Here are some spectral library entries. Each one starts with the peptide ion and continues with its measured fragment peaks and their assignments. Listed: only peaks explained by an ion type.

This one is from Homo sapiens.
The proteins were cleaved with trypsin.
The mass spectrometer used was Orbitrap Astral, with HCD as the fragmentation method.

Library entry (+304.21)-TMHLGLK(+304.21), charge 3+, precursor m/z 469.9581
  110.071 100 immonium H
  251.149 2 int HL
  305.214 10 tag ion
  337.683 28 b3++
  406.263 23 b1
  422.735 6 b5++
  451.321 20 y1
  501.816 3 y6++
  509.308 4 a2
  519.292 5 b2-H2O
  537.301 69 b2
  564.408 6 y2
  621.424 29 y3
  646.374 10 a3
  674.365 15 b3
  734.508 7 y4
Assignment confidence: 0.99

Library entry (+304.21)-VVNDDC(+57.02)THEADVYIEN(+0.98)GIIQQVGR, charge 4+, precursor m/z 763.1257
  110.071 6 immonium H
  136.075 30 immonium Y
  175.119 4 y1
  215.139 2 int IE-CO
  232.139 8 y2
  242.149 3 int IQ
  243.133 3 int IE
  257.124 3 int QQ
  286.141 2 int ADV
  331.207 8 y3
  370.208 3 int IQQ
  376.289 2 a1
  404.282 6 b1
  442.242 3 y4-NH3
  453.171 4 int HEAD
  459.265 6 y4
  503.352 3 b2
  570.302 5 y5-NH3
  587.323 21 y5
  614.291 4 b8-H2O++
  623.296 10 b8++
  678.812 2 b9-H2O++
  687.815 28 b9++
  700.408 28 y6
  723.336 13 b10++
  732.421 4 b4
  771.847 5 b11-H2O++
  780.848 100 b11++
  813.490 4 y7
  821.380 4 b12-H2O++
  830.379 36 b12++
  847.448 3 b5
  870.520 12 y8
  911.911 13 b13++
  968.458 2 b14++
  968.517 2 y9-NH3
  985.538 19 y9
  1007.477 5 b6
  1096.571 3 y10-H2O
  1108.529 6 b7
  1114.589 18 y10
Assignment confidence: 0.99

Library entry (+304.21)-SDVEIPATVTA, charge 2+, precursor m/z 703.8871
  141.102 7 int PA-CO
  169.097 16 int PA
  173.091 4 y2-H2O
  173.128 5 int TV-CO
  191.101 10 y2
  201.123 6 int TV
  211.143 2 int IP
  252.134 49 int PAT-H2O
  270.144 14 int PAT
  272.160 1 y3-H2O
  290.172 1 y3
  302.170 2 int TVT
  305.212 2 tag ion
  369.214 3 int PATV
  373.205 1 y4-H2O
  392.245 2 b1
  470.264 1 int PATVT
  507.273 13 b2
  541.297 2 y6-H2O
  559.309 2 y6
  578.343 1 a3
  606.338 17 b3
  707.385 7 a4
  735.383 100 b4
  848.467 63 b5
  1099.598 4 b8-H2O
Assignment confidence: 0.99

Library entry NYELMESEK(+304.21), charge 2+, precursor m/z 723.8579
  136.076 42 immonium Y
  243.136 11 int EL
  245.130 7 int LM
  250.118 100 a2
  261.089 18 b2-NH3
  278.113 99 b2
  293.112 20 int YE
  305.212 28 tag ion
  374.172 16 int ELM
  390.128 9 b3-NH3
  407.154 86 b3
  451.319 73 y1
  520.238 11 b4
  580.364 16 y2
  649.382 6 y3-H2O
  667.394 65 y3
  778.424 29 y4-H2O
  796.435 84 y4
  927.478 44 y5
  1040.562 26 y6
Assignment confidence: 0.99

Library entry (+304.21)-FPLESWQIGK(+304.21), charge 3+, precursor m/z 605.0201
  120.081 3 immonium F
  159.091 100 immonium W
  183.148 3 int PL-CO
  211.144 5 int PL
  246.122 16 int SW-CO
  274.117 13 int SW
  305.215 9 tag ion
  315.144 6 int WQ
  340.186 2 int PLE
  424.287 9 a1
  427.220 2 int PLES
  451.318 20 y1
  452.283 79 b1
  508.341 87 y2
  549.333 3 b2
  621.424 45 y3
  634.425 6 a3
  662.416 30 b3
  732.454 7 y4-NH3
  749.479 6 y4
  763.470 4 a4
  791.463 34 b4
  850.494 3 a5
  860.481 33 b5-H2O
  878.494 43 b5
  1046.562 2 b6-H2O
  1064.574 3 b6
Assignment confidence: 0.99

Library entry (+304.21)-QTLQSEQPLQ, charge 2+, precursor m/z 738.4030
  147.076 13 y1
  260.159 16 y2
  339.202 23 y3-H2O
  357.215 33 y3
  433.271 14 b1
  534.320 100 b2
  647.401 57 b3
  1119.593 36 b7
Assignment confidence: 0.99